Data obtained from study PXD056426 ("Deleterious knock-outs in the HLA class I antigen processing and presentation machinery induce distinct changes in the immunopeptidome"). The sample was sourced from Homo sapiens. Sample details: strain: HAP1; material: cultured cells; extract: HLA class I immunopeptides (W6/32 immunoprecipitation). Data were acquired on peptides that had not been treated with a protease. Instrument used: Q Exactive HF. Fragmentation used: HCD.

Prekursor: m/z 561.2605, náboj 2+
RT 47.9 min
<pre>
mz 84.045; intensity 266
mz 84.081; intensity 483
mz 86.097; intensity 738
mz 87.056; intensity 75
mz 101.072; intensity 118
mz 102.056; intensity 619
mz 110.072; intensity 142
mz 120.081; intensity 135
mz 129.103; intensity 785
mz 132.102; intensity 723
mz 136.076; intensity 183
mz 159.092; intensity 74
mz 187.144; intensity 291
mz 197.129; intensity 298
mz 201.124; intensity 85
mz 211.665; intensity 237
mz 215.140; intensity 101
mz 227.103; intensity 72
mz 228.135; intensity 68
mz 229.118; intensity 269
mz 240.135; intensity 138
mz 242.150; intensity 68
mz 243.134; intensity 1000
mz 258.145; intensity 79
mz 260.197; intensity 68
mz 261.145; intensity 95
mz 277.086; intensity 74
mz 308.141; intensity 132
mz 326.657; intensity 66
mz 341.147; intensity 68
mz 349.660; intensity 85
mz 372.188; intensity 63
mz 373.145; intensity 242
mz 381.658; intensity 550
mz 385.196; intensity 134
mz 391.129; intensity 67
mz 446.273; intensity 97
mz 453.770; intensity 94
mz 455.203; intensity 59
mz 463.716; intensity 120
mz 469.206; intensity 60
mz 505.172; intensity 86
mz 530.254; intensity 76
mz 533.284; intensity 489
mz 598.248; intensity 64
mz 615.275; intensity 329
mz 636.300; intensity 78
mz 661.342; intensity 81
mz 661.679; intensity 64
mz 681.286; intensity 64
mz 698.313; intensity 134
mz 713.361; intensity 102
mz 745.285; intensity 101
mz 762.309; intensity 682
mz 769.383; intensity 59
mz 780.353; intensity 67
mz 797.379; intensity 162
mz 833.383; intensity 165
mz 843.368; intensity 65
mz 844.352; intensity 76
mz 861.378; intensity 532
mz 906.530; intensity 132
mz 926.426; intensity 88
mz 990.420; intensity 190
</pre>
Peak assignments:
* 84.05 = imm E-H2O
* 84.08 = imm K-NH3
* 86.10 = imm L/I
* 87.06 = imm N
* 102.06 = imm E
* 132.10 = y1
* 201.12 = internal VE-CO
* 229.12 = internal VE
* 240.14 = b2-H2O
* 243.13 = y2-H2O
* 258.15 = b2
* 261.15 = y2
* 277.09 = internal EM[+15.9949]
* 308.14 = b5++
* 372.19 = b3
* 373.15 = b6-NH3++
* 381.66 = b6++
* 391.13 = internal NEM[+15.9949]
* 469.21 = b4-NH3
* 505.17 = internal NNEM[+15.9949]
* 598.25 = b5-NH3
* 615.28 = b5
* 698.31 = b6-CH4SO
* 745.29 = b6-NH3
* 762.31 = b6
* 797.38 = b7-CH4SO
* 833.38 = a7
* 843.37 = b7-H2O
* 844.35 = b7-NH3
* 861.38 = b7
* 926.43 = b8-CH4SO
* 990.42 = b8
Rank 1: KENNEM[+15.9949]VEL, probability 99%
Chemical formula: C45H76N12O19S
Precursor mass error: -0.5 ppm
Matched intensity: 65%
Cleavages seen: 6 of 8
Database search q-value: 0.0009
Order not shown by the fragments: K1-E2, N4-E5